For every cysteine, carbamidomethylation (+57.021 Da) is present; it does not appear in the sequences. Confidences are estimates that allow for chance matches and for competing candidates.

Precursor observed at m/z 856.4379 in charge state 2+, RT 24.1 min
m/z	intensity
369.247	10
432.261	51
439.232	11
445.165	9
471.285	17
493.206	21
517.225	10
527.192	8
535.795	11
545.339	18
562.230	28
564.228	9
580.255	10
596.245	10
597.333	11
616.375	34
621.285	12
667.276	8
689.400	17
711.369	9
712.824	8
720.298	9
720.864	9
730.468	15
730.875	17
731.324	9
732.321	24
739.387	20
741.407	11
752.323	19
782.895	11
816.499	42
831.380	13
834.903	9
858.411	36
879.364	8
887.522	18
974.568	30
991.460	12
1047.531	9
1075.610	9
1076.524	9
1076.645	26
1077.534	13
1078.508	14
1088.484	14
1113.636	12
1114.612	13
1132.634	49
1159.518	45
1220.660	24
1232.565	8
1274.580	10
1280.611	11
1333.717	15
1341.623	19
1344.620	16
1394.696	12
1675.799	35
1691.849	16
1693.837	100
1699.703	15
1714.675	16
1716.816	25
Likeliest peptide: unidentified
Observed mass: 1710.861 Da

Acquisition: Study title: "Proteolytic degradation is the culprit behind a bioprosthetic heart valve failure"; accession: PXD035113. The biological material was derived from Homo sapiens. Digested with trypsin. MS/MS acquired on maXis.